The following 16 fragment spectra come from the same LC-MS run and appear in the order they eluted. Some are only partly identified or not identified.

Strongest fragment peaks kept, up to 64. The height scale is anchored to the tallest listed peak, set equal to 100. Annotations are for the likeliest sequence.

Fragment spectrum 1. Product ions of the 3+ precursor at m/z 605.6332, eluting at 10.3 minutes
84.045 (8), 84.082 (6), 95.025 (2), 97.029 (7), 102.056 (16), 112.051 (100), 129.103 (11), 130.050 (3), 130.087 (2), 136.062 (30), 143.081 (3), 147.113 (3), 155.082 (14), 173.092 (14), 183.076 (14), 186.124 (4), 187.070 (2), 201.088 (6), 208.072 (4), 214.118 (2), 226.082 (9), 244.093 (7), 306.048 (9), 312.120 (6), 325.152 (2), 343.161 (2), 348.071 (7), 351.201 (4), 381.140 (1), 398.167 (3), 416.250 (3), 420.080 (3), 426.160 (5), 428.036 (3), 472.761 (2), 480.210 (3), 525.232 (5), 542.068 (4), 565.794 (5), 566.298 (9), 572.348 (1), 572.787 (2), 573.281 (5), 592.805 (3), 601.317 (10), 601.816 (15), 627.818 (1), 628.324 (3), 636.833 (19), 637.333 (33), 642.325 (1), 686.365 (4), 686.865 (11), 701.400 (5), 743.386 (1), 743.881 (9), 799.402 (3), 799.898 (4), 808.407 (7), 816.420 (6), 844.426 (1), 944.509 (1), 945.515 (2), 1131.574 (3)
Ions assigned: -
Interpretation: unassigned
Measured neutral mass: 1813.878 Da

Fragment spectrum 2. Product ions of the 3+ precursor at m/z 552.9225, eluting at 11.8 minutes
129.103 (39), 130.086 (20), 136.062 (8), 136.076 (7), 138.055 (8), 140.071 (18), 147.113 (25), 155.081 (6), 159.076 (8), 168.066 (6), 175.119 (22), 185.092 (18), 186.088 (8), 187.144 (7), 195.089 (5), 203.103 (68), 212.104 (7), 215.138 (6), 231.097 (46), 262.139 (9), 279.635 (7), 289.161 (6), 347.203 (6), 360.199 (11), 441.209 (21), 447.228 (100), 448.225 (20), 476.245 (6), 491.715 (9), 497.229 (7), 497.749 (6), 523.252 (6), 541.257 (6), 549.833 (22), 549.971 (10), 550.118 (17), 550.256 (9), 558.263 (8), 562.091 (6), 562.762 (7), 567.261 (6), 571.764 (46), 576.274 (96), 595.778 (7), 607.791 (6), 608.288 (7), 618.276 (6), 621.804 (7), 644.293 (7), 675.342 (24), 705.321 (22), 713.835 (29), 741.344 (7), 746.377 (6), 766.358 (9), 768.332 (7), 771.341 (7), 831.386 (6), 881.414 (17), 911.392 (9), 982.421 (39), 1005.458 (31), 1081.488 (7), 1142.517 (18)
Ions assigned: -
Interpretation: none found
Measured neutral mass: 1655.746 Da

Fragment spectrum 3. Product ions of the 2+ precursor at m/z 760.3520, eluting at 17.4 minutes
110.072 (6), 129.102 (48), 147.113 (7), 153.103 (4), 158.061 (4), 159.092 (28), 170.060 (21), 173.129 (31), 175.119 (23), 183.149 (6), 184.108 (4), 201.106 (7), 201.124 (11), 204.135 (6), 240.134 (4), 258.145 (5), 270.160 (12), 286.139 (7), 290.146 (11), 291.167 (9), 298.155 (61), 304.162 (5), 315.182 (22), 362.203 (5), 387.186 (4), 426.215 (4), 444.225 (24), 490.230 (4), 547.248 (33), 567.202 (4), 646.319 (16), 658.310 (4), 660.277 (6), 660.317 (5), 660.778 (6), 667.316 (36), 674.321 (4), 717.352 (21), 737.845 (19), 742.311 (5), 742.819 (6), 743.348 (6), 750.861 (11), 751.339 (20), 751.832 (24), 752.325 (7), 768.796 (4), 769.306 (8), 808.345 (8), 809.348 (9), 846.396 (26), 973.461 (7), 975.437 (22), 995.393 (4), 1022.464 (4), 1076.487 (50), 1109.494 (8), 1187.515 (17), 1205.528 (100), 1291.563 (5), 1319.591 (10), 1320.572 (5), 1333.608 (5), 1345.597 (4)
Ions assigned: -
Interpretation: no reliable match
Measured neutral mass: 1518.689 Da

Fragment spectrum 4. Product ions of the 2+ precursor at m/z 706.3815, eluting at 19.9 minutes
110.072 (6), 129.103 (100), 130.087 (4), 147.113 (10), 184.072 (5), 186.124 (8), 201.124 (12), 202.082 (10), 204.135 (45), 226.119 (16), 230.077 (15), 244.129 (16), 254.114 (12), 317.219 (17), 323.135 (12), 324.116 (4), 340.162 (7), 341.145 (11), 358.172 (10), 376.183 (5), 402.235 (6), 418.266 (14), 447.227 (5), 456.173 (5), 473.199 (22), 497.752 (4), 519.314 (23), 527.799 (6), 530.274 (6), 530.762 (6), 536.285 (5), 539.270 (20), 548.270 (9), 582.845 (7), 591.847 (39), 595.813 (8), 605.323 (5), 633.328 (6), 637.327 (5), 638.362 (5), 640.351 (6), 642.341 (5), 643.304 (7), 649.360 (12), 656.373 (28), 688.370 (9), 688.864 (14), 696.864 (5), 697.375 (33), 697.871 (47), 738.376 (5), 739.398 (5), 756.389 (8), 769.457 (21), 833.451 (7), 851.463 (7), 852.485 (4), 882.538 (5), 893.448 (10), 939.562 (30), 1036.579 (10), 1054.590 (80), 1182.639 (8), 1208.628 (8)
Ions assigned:
129.103 y1-H2O+
697.871 precursor-NH3++
204.135 y2+
697.375 precursor-H2O++
147.113 y1+
186.124 y2-H2O+
1208.628 b10+
595.813 b10-H2O++
633.328 b11++
642.341 y11++
130.087 y1-NH3+
Interpretation: KREAMAFFLNGK [0.70] or KREAMAFFNLGK [0.05]
The peaks leave doubt about the order of one residue pair.
Measured neutral mass: 1410.748 Da

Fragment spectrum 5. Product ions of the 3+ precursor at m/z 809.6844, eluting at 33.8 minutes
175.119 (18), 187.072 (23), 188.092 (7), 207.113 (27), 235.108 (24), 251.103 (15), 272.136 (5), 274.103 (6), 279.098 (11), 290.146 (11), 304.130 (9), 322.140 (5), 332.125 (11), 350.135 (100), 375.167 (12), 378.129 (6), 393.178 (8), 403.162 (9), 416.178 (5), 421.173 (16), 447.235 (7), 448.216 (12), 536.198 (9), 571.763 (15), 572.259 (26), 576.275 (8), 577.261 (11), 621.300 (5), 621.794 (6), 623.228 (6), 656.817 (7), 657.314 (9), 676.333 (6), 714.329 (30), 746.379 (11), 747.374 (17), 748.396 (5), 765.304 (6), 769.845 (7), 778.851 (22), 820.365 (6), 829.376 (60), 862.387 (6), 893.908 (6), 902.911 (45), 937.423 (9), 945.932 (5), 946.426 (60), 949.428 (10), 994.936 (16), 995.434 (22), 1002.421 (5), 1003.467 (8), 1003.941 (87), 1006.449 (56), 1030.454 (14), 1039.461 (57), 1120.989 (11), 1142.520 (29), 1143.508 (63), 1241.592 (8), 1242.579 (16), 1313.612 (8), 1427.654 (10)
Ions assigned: -
Interpretation: no peptide assigned
Measured neutral mass: 2426.031 Da

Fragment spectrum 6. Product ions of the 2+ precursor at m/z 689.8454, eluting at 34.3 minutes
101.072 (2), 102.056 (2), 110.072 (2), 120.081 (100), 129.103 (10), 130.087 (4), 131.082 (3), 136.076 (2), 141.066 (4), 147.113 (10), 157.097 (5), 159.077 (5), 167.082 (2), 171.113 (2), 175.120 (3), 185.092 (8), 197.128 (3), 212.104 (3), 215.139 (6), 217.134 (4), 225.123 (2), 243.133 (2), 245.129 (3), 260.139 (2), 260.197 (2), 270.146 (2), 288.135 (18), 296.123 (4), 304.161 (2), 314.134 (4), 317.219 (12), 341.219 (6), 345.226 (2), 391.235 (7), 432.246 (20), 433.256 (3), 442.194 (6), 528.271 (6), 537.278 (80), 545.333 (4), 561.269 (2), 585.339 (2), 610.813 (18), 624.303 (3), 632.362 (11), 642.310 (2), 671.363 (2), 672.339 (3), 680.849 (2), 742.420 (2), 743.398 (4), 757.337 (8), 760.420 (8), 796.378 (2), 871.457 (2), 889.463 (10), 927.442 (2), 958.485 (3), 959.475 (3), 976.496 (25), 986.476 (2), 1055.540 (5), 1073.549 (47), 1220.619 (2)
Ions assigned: -
Interpretation: no peptide assigned
Measured neutral mass: 1377.676 Da

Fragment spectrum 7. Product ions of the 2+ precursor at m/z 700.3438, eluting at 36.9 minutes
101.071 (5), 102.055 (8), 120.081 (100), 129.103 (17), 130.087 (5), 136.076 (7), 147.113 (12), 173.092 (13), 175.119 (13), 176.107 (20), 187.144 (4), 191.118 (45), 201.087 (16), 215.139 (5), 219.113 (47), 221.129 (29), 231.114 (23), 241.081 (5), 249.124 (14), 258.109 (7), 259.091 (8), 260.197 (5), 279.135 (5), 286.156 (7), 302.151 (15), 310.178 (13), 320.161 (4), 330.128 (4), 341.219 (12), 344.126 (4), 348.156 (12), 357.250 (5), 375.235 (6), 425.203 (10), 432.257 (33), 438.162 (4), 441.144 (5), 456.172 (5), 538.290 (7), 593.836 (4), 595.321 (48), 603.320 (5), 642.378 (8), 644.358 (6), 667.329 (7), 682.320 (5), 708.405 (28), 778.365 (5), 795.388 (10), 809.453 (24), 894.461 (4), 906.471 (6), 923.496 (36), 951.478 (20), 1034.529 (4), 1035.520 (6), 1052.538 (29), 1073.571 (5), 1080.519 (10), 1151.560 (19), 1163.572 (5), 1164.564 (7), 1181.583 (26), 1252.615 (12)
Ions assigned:
120.081 F immonium
595.321 y5+
219.113 b2+
191.118 a2+
923.496 y8+
432.257 y4+
1052.538 y9+
708.405 y6+
1181.583 y10+
809.453 y7+
201.087 AE internal
173.092 AE-CO internal
175.119 y1+
348.156 b3+
1252.615 y11+
102.055 E immonium
259.091 EE internal
136.076 Y immonium
1164.564 y10-NH3+
906.471 y8-NH3+
375.235 y3+
1035.520 y9-NH3+
215.139 TL internal
241.081 EE-H2O internal
1163.572 y10-H2O+
320.161 a3+
187.144 TL-CO internal
1034.529 y9-H2O+
330.128 AEE internal
Interpretation: FAEENTLYGSIR [0.99]
Mods: none
Measured neutral mass: 1398.673 Da

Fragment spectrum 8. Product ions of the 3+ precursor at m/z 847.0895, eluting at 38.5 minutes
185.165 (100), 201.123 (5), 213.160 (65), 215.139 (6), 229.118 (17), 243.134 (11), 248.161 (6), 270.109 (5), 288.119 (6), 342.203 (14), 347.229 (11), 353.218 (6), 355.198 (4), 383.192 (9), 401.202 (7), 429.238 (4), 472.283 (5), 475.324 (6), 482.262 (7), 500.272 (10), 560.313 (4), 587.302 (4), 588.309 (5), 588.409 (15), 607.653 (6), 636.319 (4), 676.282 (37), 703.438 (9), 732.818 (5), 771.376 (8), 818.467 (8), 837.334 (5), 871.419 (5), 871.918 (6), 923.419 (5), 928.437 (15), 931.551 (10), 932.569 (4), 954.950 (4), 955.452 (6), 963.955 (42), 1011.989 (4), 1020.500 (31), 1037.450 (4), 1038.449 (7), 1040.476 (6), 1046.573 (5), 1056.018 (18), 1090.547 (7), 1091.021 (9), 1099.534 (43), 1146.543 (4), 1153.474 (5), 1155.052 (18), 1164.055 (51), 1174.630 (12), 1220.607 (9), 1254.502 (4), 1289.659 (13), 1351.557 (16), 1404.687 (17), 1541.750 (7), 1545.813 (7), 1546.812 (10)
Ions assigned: -
Interpretation: no reliable match
Measured neutral mass: 2538.247 Da
Seems to contain ions of: VLESAIANAEHNDGADIDDLKVTK/3 at m/z 846.76, with b2+ 213.160, y2+ 248.161, b3+ 342.203, y3+ 347.229, b4+ 429.238, y4+ 475.324, b5+ 500.272, y5+ 588.409, y6+ 703.438, y7+ 818.467, y8+ 931.551, y9+ 1046.573, y11+ 1174.630, y12+ 1289.659

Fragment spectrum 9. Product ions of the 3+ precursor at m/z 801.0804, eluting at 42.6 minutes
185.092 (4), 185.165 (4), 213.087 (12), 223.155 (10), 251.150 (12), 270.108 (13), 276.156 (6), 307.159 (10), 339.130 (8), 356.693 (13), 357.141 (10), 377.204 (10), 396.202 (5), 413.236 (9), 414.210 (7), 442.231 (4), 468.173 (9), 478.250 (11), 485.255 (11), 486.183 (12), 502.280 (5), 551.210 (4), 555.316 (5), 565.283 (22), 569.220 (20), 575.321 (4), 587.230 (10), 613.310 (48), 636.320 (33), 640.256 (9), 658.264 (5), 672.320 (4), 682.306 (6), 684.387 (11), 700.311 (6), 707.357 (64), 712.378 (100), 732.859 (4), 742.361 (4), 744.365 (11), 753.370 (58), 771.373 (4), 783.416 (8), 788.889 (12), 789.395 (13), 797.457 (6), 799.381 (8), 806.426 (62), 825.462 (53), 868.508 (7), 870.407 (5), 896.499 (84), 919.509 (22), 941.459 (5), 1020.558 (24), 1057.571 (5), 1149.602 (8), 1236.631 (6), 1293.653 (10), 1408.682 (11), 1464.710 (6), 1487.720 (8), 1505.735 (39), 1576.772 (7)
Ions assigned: -
Interpretation: not identified
Measured neutral mass: 2400.219 Da

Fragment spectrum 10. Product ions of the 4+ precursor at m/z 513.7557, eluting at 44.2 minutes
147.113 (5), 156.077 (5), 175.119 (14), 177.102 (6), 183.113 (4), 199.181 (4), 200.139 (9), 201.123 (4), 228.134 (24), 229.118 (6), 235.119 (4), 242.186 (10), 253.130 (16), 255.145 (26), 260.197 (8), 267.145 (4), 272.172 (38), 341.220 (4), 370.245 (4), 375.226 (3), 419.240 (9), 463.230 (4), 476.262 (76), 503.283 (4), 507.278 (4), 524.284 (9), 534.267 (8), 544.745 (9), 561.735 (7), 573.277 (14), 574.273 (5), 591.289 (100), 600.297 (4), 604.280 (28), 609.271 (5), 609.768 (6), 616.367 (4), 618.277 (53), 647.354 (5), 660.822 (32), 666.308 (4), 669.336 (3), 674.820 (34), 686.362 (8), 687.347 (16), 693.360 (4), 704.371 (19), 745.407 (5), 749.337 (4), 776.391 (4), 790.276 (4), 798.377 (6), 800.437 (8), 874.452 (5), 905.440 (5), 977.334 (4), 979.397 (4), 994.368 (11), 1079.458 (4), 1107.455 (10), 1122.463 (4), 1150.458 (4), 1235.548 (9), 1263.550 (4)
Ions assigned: -
Interpretation: no confident match
Measured neutral mass: 2050.994 Da

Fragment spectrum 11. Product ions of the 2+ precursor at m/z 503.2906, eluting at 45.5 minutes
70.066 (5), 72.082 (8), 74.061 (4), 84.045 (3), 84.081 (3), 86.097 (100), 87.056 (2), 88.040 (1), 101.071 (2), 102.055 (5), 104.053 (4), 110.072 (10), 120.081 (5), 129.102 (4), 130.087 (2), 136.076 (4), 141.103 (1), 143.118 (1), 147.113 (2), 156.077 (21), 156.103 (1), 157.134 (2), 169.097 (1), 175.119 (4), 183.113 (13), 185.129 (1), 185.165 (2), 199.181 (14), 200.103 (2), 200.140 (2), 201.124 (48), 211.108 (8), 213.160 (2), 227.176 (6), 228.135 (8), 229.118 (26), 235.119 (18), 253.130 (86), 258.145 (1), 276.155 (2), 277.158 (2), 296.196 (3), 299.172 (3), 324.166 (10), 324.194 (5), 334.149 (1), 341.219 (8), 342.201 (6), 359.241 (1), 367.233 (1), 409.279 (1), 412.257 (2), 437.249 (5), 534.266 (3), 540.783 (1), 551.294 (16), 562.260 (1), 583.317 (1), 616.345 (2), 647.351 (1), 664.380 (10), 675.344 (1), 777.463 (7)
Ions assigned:
86.097 L/I immonium
664.380 y6+
324.166 b3-H2O+
211.108 b2-NH3+
228.135 b2+
341.219 NIL internal
437.249 b4-H2O+
324.194 y6-NH3++
136.076 Y immonium
129.102 y1-H2O+
84.081 K-NH3 immonium
147.113 y1+
276.155 y5++
200.140 a2+
87.056 N immonium
130.087 y1-NH3+
258.145 y3-NH3+
647.351 y6-NH3+
Interpretation: LNNILYAGK [0.80]
Measured neutral mass: 1004.567 Da

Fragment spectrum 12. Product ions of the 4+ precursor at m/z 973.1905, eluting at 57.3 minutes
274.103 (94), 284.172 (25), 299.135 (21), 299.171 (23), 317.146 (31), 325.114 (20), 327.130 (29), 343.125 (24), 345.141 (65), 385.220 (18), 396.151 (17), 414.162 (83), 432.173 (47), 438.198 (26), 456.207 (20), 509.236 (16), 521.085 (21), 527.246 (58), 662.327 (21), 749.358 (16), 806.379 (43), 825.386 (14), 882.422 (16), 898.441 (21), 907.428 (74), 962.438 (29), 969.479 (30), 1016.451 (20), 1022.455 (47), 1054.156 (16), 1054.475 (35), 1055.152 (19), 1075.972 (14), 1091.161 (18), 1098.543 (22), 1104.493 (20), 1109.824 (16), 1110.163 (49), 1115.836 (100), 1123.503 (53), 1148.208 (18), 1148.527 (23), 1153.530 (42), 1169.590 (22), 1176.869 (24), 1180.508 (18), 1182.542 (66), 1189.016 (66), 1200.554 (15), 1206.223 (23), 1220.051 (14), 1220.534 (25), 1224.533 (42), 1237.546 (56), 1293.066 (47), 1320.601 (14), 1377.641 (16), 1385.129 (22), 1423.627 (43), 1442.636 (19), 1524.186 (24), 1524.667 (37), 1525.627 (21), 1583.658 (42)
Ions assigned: -
Interpretation: not identified
Measured neutral mass: 3888.733 Da

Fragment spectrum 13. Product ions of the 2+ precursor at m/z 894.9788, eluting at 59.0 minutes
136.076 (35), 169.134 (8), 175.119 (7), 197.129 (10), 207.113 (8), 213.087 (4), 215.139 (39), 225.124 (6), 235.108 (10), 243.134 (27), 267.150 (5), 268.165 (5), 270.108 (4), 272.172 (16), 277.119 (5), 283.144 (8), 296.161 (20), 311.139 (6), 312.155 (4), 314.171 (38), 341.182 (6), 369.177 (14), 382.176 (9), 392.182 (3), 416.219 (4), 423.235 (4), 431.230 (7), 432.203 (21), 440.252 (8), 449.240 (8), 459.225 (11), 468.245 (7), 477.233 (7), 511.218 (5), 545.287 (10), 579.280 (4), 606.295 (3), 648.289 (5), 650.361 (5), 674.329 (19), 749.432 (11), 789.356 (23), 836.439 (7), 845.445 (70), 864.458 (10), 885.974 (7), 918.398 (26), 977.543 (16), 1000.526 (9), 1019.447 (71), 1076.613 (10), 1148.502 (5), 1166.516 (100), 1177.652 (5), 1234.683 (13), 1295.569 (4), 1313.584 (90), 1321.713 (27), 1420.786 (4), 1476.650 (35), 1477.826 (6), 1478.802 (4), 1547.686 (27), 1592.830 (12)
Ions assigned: -
Interpretation: not identified
Measured neutral mass: 1787.943 Da
Seems to contain ions of: EIAYFFTEDEIC[+57.0215]PR/2 at m/z 895.41, with y1+ 175.119, b2+ 243.134, y2+ 272.172, b3+ 314.171, y3+ 432.203, b4+ 477.233, y4+ 545.287, y5+ 674.329, y6+ 789.356, y7+ 918.398, y8+ 1019.447, y9+ 1166.516, y10+ 1313.584, y11+ 1476.650, y12+ 1547.686

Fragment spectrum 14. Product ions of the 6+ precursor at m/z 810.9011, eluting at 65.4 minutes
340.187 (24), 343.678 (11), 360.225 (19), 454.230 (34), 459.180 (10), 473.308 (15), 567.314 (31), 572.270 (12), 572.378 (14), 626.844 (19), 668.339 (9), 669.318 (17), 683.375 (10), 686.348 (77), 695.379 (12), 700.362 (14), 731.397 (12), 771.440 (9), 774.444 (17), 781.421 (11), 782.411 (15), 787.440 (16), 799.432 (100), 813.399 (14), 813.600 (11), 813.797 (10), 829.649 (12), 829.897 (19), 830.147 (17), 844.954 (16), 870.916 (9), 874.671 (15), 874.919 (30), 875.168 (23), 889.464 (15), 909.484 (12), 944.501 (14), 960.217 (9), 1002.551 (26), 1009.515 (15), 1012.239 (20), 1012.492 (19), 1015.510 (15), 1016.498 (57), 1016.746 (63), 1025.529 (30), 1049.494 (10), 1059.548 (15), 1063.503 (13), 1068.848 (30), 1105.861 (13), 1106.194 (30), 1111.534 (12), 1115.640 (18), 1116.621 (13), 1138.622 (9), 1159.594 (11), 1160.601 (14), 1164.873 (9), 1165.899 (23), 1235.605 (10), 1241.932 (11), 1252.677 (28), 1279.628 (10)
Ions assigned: -
Interpretation: none found
Measured neutral mass: 4859.363 Da

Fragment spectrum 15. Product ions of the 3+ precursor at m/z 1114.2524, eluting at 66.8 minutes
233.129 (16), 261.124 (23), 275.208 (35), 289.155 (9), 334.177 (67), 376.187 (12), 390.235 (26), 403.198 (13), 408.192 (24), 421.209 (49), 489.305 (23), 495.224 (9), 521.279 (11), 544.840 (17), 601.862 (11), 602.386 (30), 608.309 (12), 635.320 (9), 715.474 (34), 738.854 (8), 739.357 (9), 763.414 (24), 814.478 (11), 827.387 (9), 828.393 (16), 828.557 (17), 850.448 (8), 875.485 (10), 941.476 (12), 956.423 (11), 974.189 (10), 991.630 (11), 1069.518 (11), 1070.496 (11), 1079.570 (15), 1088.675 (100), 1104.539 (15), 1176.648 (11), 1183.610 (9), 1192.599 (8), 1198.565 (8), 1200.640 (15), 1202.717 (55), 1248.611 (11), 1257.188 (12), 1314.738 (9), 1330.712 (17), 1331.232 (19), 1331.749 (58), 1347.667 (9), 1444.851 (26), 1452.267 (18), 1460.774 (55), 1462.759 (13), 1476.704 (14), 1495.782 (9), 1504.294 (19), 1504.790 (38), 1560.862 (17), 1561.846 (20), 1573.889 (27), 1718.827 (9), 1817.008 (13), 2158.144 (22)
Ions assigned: -
Interpretation: unknown
Measured neutral mass: 3339.735 Da

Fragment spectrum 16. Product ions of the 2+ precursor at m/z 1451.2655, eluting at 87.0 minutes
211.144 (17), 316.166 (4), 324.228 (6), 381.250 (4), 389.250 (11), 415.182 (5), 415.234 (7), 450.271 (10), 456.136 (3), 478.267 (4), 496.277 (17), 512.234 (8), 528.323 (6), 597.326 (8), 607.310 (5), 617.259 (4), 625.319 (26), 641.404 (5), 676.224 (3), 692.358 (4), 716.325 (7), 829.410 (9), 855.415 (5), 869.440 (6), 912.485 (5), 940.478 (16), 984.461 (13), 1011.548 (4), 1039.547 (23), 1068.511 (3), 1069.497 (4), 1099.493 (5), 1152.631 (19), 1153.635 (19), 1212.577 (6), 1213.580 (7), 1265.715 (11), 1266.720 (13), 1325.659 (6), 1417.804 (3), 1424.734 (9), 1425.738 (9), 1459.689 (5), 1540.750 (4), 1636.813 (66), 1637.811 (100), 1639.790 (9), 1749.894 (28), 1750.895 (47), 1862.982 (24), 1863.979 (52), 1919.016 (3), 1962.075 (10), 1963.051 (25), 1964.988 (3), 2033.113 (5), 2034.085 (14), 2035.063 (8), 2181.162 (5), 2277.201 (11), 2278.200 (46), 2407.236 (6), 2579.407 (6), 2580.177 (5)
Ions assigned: -
Interpretation: no peptide assigned
Measured neutral mass: 2900.516 Da

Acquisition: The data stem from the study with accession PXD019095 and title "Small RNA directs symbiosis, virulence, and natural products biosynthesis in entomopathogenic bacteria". Sample: Photorhabdus laumondii. The study examines how the Hfq-dependent small RNA ArcZ controls specialized metabolite production in entomopathogenic bacteria by base-pairing with the mRNA of the repressor HexA. Label-free proteomics of bacterial cell pellets was used alongside transcriptomics to describe the regulon. The peptides come from proteins digested with trypsin. The instrument used was Q Exactive.